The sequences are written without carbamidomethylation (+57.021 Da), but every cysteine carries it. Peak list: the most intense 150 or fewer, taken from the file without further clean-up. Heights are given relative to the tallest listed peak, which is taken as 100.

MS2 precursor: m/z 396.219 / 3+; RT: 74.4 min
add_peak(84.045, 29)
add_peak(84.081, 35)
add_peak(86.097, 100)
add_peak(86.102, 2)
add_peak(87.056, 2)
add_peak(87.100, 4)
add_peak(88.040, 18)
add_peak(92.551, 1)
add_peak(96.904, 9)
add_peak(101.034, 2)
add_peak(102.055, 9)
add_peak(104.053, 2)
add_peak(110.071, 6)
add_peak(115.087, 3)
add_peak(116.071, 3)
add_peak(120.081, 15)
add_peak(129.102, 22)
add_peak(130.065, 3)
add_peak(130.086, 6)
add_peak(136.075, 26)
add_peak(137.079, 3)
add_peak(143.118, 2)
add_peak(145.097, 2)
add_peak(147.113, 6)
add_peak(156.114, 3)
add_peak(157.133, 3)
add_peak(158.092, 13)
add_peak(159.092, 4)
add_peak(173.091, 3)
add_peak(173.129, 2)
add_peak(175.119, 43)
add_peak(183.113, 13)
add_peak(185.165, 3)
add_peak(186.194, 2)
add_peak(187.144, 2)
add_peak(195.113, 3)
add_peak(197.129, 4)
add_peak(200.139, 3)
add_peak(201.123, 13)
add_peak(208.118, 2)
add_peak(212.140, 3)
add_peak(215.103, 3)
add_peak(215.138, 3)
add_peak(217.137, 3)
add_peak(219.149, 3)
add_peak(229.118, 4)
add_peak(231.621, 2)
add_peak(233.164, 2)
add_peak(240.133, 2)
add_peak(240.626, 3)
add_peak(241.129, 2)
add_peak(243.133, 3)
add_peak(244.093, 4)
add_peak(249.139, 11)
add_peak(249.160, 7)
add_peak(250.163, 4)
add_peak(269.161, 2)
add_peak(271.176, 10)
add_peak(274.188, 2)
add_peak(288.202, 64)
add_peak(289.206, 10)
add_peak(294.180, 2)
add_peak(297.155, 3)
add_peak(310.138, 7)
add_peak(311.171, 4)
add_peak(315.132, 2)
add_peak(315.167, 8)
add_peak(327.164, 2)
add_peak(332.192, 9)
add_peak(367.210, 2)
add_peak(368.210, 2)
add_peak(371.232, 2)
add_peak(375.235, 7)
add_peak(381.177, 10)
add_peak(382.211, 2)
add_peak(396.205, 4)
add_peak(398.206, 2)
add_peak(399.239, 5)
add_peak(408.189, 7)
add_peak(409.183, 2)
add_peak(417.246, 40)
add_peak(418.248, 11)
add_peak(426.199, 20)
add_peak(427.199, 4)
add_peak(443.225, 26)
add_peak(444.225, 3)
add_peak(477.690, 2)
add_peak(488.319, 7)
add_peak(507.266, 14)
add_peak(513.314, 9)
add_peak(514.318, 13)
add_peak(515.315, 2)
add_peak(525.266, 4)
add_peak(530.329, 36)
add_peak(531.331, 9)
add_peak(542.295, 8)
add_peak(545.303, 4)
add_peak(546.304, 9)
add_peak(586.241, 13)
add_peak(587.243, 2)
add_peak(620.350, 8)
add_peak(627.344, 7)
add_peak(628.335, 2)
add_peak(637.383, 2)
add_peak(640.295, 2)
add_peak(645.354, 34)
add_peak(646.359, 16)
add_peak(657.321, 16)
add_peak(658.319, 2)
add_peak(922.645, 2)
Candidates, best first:
- KADQVDLEIR 99%
Monoisotopic mass: 1185.6354 Da
Intensity explained: 65%
Cleavages seen: 8 of 9
Neutral mass: 1185.635 Da
Residues whose order the peaks leave open: K1-A2
Fragment assignments: 175.119 y1; 288.202 y2; 417.246 y3; 530.329 y4; 645.354 y5; 200.139 b2; 315.167 b3; 443.225 b4; 542.295 b5; 657.321 b6; 158.092 y1-NH3; 271.176 y2-NH3; 399.239 y3-H2O; 627.344 y5-H2O; 628.335 y5-NH3; 183.113 b2-NH3; 297.155 b3-H2O; 426.199 b4-NH3; 525.266 b5-NH3; 640.295 b6-NH3; 201.123 DL-CO internal; 215.103 VD internal; 215.138 LE-CO internal; 229.118 DL internal; 243.133 LE internal; 244.093 DQ internal; 315.132 ADQ internal; 84.045 immonium E-H2O; 84.081 immonium K-NH3; 86.097 immonium L/I; 88.040 immonium D; 102.055 immonium E; 87.100 immonium L/I isotope; 289.206 y2 isotope; 418.248 y3 isotope; 427.199 b4-NH3 isotope; 444.225 b4 isotope; 531.331 y4 isotope; 646.359 y5 isotope; 658.319 b6 isotope

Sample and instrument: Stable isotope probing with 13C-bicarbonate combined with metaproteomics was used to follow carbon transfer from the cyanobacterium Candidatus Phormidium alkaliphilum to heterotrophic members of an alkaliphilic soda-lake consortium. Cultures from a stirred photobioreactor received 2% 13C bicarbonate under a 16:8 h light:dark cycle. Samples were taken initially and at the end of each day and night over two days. Conditions of this sample: organism: cyanobacterial consortium (Candidatus Phormidium alkaliphilum with heterotrophic bacteria); material: cell pellet; treatment: 13C-bicarbonate (2% 13C); setting: stirred photobioreactor, 16:8 h light:dark. The peptides result from digestion with trypsin. The measurements used Q Exactive as the mass spectrometer and HCD for fragmentation.